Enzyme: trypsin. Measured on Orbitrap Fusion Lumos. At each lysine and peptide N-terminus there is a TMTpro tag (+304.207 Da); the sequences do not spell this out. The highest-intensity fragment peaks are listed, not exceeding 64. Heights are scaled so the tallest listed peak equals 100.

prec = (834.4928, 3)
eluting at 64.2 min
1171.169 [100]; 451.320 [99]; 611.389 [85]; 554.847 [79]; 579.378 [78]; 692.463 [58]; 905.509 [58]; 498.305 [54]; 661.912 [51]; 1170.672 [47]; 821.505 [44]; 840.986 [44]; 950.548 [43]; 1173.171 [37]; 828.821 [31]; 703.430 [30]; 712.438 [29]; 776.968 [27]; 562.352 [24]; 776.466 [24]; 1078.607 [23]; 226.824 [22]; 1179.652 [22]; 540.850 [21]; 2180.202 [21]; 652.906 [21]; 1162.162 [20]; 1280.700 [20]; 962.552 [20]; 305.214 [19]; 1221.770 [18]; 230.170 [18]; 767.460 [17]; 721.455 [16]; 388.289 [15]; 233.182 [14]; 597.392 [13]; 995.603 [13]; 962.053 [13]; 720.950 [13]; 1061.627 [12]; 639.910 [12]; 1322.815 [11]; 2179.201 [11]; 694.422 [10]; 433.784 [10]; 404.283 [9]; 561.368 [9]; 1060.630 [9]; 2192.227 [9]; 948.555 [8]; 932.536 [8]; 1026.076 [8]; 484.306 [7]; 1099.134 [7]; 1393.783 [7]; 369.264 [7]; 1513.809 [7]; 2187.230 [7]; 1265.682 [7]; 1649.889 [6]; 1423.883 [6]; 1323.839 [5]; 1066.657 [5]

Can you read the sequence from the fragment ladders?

The 3+ precursor ion, m/z 834.4928, has neutral mass 2500.457 Da.

y ladder from the C-terminus, baseline water + proton = 19.018:
y1 451.320: +432.302 = K(+304.21)
y2 579.378: +128.058 = Q
y3 692.463: +113.085 = L/I
y4 821.505: +129.042 = E
y5 950.548: +129.043 = E
y6 1078.607: +128.059 = Q
y7 1179.652: +101.045 = T
y8 1280.700: +101.048 = T
y9 1393.783: +113.083 = L/I
Subtracting the last y ion from MH+: 1107.68 = a stretch that the mass alone does not identify

The b ions, taken from the N-terminus, build up from a proton (1.007):
b? 995.603: +994.596 = a stretch that the mass alone does not identify
b? 1221.770: +226.167 = a mass that would fit L/I + L/I
b? 1322.815: +101.045 = T

Joining the ladders at b 995.603 and y 1393.783: 113.09 = L/I

What the steps support is (994.596 Da)LLTTQEELQK; they leave the rest open. L = Leu or Ile.

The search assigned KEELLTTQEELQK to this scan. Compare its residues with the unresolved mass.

The gap of 994.596 is [+304.2071]-K[+304.2071]EE, calculated 994.594.
Total: 2500.457 Da calculated, 2500.457 Da from the precursor.

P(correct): 99%
Identified fragments: y1 (451.320), b5^2 (611.389), b4^2 (554.847), y2 (579.378), y3 (692.463), b10^2 (905.509), b3^2 (498.305), b6^2 (661.912), y4 (821.505), b9^2 (840.986), y5 (950.548), p-NH3^3 (828.821), b7-H2O^2 (703.430), b7^2 (712.438), b8^2 isotope (776.968), y2-NH3 (562.352), b8^2 (776.466), y6 (1078.607), y7 (1179.652), b6-H2O^2 (652.906), y8 (1280.700), b11^2 isotope (962.552), tag ion (305.214), b5 (1221.770), b8-H2O^2 (767.460), b3 (995.603), b11^2 (962.053), b6 (1322.815), b2^2 (433.784), y2-H2O (561.368), y5-H2O (932.536), b12^2 (1026.076), y9 (1393.783), b1^2 (369.264)